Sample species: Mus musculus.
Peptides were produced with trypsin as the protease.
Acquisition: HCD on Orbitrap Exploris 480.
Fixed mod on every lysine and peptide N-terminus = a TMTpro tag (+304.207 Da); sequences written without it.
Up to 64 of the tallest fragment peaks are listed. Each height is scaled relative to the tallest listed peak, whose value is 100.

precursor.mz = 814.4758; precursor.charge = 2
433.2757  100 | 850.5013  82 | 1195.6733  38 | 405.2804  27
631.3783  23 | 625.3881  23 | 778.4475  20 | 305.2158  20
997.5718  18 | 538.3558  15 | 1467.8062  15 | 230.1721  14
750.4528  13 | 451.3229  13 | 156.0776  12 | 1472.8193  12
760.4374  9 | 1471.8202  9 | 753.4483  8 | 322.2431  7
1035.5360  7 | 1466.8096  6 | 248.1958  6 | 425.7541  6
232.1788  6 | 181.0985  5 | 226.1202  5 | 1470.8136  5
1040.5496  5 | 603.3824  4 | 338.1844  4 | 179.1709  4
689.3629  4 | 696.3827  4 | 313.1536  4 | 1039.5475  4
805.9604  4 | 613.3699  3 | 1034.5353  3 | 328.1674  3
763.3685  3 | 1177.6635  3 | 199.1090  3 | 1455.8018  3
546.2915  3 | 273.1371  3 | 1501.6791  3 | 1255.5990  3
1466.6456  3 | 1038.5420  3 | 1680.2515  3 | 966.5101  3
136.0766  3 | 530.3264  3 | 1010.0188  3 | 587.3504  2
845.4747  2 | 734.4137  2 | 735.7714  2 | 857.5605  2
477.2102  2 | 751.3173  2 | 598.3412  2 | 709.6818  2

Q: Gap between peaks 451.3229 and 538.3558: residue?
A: Difference 87.0329, in line with serine (S) (residue mass 87.0320).

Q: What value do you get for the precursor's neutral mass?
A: From (m/z − 1.00728) × 2 we get 1626.937 Da.

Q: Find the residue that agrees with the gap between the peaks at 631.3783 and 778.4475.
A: Taking the difference yields 147.0692, in agreement with phenylalanine (F), residue mass 147.0684.

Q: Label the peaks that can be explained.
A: 433.2757 b1+; 850.5013 y5+; 1195.6733 y8+; 405.2804 a1+; 631.3783 b3+; 625.3881 y3+; 778.4475 b4+; 305.2158 cleaved tag; 997.5718 y6+; 538.3558 y2+; 750.4528 a4+; 451.3229 y1+; 760.4374 b4-H2O+; 753.4483 y4+; 425.7541 y5++; 181.0985 int(PT-H2O); 226.1202 int(PQ); 603.3824 a3+; 313.1536 int(PQS); 805.9604 parent-NH3++; 613.3699 b3-H2O+; 1177.6635 y8-H2O+; 199.1090 int(PT); 530.3264 b2+; 598.3412 y8++

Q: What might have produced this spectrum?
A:
  QPTFPQSSK (almost certain, 99%)

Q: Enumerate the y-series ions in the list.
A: y1, y2, y3, y4, y5, y6 and y8.

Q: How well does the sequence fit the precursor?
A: By calculation the m/z is 814.4686, which means an error of +8.8 ppm.

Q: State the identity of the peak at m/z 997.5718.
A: Peak at m/z 997.5718, assigned y6+: the last 6 residues (FPQSSK), charge 1+.